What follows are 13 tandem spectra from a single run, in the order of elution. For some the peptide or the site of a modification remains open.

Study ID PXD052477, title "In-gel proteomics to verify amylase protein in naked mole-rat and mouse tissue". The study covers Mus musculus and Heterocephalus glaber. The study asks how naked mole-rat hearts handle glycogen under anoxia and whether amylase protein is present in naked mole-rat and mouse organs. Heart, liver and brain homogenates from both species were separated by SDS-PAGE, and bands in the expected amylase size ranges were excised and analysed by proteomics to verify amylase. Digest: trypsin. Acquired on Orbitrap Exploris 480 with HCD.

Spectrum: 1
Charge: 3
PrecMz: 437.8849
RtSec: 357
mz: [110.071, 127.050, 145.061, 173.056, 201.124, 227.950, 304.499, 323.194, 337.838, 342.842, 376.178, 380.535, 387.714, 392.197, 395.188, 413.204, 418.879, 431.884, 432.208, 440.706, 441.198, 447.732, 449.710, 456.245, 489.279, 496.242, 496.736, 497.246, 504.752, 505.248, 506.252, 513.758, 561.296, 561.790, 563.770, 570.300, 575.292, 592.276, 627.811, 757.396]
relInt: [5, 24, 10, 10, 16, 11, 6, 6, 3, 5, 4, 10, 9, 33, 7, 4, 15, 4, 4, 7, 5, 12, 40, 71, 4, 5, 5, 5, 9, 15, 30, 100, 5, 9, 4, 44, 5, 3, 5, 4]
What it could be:
1. GDIN(+0.98)HERGERK | confident
Mods: deamidation on N4
Formula: C52H86N20O20
Mass error: +0.1 ppm
Bond coverage: 7 of 10
Protein match: Sodium/potassium-transporting ATPase subunit beta-1 (Atp1b1, P14094)
Taxon: Mus musculus
What each peak is: 513.758 y8^2, 456.245 y7^2, 570.300 y9^2, 418.879 y10^3, 505.248 y8-NH3^2, 447.732 y7-NH3^2, 173.056 b2, 380.535 y9^3, 145.061 a2, 504.752 y8-H2O^2, 387.714 y6^2, 561.790 y9-NH3^2, 323.194 y5^2, 561.296 y9-H2O^2, 342.842 y8^3, 110.071 immonium H, 627.811 y10^2, 431.884 parent-H2O^3, 432.208 parent-NH3^3, 489.279 y4, 757.396 y6-NH3

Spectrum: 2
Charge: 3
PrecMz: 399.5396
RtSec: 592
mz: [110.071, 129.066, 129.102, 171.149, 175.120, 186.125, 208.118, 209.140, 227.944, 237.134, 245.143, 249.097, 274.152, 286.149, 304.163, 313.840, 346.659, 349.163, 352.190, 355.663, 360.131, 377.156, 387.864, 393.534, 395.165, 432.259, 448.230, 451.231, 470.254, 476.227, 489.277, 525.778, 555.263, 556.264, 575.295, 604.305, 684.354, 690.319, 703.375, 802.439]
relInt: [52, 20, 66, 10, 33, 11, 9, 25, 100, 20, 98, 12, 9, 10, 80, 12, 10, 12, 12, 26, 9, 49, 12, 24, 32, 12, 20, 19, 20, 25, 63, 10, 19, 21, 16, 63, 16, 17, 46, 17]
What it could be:
1. EQHVVDGKER | confident
Mods: none
Formula: C49H81N17O18
Mass error: +2.0 ppm
Bond coverage: 8 of 9
What each peak is: 245.143 y4^2, 304.163 y2, 604.305 y5, 489.277 y4, 110.071 immonium H, 377.156 b3-H2O, 703.375 y6, 175.120 y1, 395.165 b3, 476.227 b4-H2O, 209.140 HV-CO internal, 393.534 parent-H2O^3, 237.134 HV internal, 470.254 y8^2, 451.231 HVVD internal, 802.439 y7, 690.319 b6-H2O, 575.295 b5-H2O, 432.259 y3, 313.840 y8^3, 352.190 y6^2, 186.125 GK internal, 286.149 y2-H2O, 525.778 y9-NH3^2, 208.118 y3-NH3^2

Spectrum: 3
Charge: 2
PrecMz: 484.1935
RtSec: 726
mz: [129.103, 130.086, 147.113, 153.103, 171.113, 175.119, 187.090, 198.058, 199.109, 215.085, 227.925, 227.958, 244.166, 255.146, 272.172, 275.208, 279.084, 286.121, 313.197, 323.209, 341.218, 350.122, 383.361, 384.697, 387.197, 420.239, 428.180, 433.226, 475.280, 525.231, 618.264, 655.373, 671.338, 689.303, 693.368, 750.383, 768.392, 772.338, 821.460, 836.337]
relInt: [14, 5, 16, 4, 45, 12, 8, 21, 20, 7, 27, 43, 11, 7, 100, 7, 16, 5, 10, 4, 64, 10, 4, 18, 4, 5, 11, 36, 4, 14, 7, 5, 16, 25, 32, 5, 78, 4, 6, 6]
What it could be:
1. MM(+15.99)AAC(+57.02)DPR | probable
2. M(+15.99)MAAC(+57.02)DPR | unlikely
The doubt is over which residue is modified.
Mods: oxidation on M2 and carbamidomethylation on C5
Formula: C36H62N12O13S3
Mass error: +0.3 ppm
Bond coverage: 6 of 7
What each peak is (top candidate): 272.172 y2, 689.303 y6, 279.084 b2, 175.119 y1, 350.122 b3, 215.085 b2-CH4SO, 255.146 y2-NH3, 618.264 y5, 836.337 y7, 286.121 b3-CH4SO, 387.197 y3, 772.338 y7-CH4SO

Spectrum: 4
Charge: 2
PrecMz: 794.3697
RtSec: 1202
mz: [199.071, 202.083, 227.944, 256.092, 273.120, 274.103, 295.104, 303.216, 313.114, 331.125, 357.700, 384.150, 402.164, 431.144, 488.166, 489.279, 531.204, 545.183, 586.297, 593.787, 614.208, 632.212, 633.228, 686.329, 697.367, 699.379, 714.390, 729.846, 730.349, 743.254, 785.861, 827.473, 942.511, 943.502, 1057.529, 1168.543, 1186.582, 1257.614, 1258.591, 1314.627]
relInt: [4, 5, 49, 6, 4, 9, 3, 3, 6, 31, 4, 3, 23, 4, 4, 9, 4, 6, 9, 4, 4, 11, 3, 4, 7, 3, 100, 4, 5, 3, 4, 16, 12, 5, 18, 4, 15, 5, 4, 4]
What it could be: no peptide assigned

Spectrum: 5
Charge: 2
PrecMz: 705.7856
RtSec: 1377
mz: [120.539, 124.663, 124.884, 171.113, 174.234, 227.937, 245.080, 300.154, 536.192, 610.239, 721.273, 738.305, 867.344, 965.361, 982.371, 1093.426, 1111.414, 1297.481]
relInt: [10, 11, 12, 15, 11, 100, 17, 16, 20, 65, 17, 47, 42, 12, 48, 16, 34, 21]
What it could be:
1. LGEEDEQGW(+31.99)C(+57.02)R | probable
Mods: dioxidation on W9 and carbamidomethylation on C10
Formula: C56H83N17O24S
Mass error: +3.5 ppm
Bond coverage: 7 of 10
What each peak is: 610.239 y4, 982.371 y7, 738.305 y5, 867.344 y6, 1111.414 y8, 1297.481 y10, 536.192 y3-NH3, 721.273 y5-NH3, 300.154 b3, 171.113 b2

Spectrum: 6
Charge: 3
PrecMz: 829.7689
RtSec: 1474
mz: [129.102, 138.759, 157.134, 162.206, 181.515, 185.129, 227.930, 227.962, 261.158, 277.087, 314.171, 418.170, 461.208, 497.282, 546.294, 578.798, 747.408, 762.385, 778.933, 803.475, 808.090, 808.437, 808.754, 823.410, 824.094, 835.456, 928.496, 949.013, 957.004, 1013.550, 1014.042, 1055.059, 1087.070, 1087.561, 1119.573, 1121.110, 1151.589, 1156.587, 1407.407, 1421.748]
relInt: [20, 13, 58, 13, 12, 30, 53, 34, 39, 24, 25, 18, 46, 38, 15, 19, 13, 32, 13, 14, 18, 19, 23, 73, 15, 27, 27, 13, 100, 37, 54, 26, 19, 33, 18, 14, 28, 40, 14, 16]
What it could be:
1. AIEM(+15.99)LGGELGSKKPVHPNDHVNK as its M+1 isotope | confident
Mods: oxidation on M4
Formula: C107H176N32O34S
Bond coverage: 11 of 22
Protein match: Fumarate hydratase, mitochondrial (Fh, P97807)
Taxon: Mus musculus
What each peak is: 957.004 y18^2, 823.410 y7, 157.134 a2, 461.208 b4, 1156.587 y10, 261.158 y2, 497.282 y4, 1013.550 y19^2, 185.129 b2, 1151.589 y21^2, 928.496 y17^2, 835.456 y15^2, 314.171 b3, 277.087 EM(+15.99) internal, 129.102 y1-H2O, 1087.070 y20^2, 578.798 y10^2, 778.933 y14^2

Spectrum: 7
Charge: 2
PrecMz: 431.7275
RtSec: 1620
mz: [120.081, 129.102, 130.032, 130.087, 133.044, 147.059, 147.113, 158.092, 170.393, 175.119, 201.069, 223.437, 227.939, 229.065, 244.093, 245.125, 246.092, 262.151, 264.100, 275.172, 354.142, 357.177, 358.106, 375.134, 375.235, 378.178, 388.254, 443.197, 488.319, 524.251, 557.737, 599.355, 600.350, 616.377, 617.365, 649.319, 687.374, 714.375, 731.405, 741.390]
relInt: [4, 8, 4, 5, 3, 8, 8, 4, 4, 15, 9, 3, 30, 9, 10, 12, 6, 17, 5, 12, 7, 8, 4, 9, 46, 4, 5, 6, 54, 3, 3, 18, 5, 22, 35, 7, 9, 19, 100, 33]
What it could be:
1. MNQ(+0.98)LLSR | confident
Mods: deamidation on Q3
Formula: C35H63N11O12S
Mass error: +3.0 ppm
Bond coverage: 6 of 6
What each peak is: 731.405 y6, 488.319 y4, 375.235 y3, 617.365 y5, 714.375 y6-NH3, 599.355 y5-H2O, 262.151 y2, 175.119 y1, 245.125 y2-NH3, 244.093 NQ(+0.98) internal, 375.134 b3, 229.065 b2-NH3, 357.177 NQ(+0.98)L internal, 246.092 b2, 358.106 b3-NH3, 158.092 y1-NH3

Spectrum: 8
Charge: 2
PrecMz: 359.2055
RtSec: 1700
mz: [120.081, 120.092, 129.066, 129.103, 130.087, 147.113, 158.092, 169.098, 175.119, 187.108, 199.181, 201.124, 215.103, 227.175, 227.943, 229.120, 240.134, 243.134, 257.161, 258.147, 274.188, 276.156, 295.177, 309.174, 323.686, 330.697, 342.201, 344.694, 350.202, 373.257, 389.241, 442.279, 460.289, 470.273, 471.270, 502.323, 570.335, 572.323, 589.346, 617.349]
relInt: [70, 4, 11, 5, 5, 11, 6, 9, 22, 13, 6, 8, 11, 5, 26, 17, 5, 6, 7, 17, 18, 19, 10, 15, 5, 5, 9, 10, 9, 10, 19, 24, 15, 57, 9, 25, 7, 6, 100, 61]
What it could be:
1. GAFS(-18.01)VVR | probable
Mods: dehydration on S4
Formula: C33H52N10O8
Mass error: -0.7 ppm
Bond coverage: 6 of 6
What each peak is: 589.346 y5, 120.081 immonium F, 442.279 y4, 175.119 y1, 274.188 y2, 129.066 b2, 295.177 y5^2, 373.257 y3, 350.202 parent-H2O^2, 169.098 S(-18.01)V internal, 257.161 y2-NH3, 572.323 y5-NH3, 158.092 y1-NH3, 330.697 y6^2

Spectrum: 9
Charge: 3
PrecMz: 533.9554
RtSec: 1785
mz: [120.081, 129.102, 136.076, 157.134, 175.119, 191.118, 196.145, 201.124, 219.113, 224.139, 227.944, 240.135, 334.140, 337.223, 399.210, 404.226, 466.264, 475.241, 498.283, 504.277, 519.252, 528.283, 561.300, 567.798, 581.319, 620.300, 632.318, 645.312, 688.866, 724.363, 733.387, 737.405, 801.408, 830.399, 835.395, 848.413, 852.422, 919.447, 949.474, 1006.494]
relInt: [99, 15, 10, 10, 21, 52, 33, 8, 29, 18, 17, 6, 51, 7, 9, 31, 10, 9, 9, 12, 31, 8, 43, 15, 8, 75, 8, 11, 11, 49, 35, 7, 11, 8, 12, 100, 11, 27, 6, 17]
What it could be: none found

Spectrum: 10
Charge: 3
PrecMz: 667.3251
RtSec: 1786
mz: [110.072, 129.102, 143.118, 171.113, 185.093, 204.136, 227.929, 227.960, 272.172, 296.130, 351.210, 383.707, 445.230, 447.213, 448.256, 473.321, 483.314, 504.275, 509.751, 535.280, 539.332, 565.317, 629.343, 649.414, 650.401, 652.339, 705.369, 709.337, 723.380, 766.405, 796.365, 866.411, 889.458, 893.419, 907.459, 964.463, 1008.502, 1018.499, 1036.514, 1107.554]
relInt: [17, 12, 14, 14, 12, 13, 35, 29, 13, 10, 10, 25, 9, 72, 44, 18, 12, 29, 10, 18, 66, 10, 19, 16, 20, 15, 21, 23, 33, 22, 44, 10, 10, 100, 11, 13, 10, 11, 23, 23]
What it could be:
1. VASVAHSAPSEAPSC(+71.04)SPFGK | likely
What each peak is: 893.419 y8, 447.213 y8^2, 448.256 y4, 796.365 y7, 723.380 b8, 1036.514 b11, 1107.554 b12, 709.337 y6, 705.369 b8-H2O, 535.280 y5, 110.072 immonium H, 652.339 b7, 143.118 a2, 171.113 b2, 964.463 y9, 204.136 y2, 129.102 y1-H2O, 185.093 PS internal, 907.459 b10, 1018.499 b11-H2O, 509.751 b11-H2O^2, 889.458 b10-H2O, 565.317 b6, 445.230 b10-H2O^2

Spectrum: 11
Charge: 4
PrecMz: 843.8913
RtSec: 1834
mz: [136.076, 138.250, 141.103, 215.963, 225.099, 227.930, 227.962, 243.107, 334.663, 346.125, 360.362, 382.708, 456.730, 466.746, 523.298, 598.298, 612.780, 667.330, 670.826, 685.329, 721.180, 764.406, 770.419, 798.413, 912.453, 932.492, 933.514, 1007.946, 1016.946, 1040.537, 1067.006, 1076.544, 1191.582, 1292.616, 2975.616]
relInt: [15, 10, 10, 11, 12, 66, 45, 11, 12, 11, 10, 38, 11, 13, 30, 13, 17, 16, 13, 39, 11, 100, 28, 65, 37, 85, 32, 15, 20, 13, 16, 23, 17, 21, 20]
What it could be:
1. NRPETSLNQSNVTTEDMYTN(+0.98)GSPAPGSPAHAK | probable
Mods: deamidation on N20
Formula: C139H218N42O54S
Mass error: +1.1 ppm
Bond coverage: 11 of 31
Protein match: 55 kDa erythrocyte membrane protein (Mpp1, P70290)
Taxon: Mus musculus
What each peak is: 764.406 y8, 932.492 y10, 798.413 b7, 685.329 b6, 382.708 y8^2, 912.453 b8, 523.298 y5, 770.419 a7, 1076.544 y12, 1292.616 y14, 1016.946 y20^2, 1191.582 y13, 612.780 b11-NH3^2, 136.076 immonium Y, 1007.946 y20-H2O^2, 466.746 y10^2, 598.298 b5, 670.826 b12^2, 346.125 TED internal, 243.107 NQ internal, 456.730 b8^2

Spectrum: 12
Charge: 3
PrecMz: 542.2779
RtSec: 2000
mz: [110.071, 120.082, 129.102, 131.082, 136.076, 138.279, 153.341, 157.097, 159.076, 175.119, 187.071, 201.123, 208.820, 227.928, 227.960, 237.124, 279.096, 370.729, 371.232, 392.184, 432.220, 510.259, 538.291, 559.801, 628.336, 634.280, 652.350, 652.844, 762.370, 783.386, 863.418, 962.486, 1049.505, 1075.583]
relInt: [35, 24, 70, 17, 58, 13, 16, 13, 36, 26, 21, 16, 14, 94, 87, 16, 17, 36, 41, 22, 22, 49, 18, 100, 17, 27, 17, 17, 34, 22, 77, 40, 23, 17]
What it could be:
1. GTYDILVTKDN(+0.98)QTR | possible
2. GTYDILVTKDNQ(+0.98)TR | possible
The doubt is over which residue is modified.
What each peak is (top candidate): 863.418 y7, 136.076 immonium Y, 962.486 y8, 159.076 b2, 762.370 y6, 634.280 y5, 175.119 y1, 392.184 YDI internal, 432.220 y7^2, 538.291 y9^2, 652.350 y11^2, 131.082 a2, 1075.583 y9

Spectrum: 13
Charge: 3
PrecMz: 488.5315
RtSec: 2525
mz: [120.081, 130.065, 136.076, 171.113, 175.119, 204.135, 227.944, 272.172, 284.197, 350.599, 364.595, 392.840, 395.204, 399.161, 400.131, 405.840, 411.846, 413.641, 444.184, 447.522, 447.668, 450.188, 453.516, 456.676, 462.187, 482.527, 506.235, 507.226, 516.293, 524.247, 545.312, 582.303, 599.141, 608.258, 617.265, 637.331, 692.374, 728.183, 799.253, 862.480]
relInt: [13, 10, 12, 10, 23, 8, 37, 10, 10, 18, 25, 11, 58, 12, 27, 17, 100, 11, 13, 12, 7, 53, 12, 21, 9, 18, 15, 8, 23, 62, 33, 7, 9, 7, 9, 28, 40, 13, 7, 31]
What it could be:
1. DDGSWEVIEGYR plus a calcium ion in place of two protons (+37.947 Da), site not determined | probable
What each peak is: 411.846 y10^3, 524.247 y4, 395.204 y3, 450.188 y11^3, 637.331 y5, 175.119 y1, 482.527 parent-H2O^3, 506.235 y4-H2O, 728.183 b6, 136.076 immonium Y, 392.840 y9^3, 617.265 y10^2, 608.258 y10-H2O^2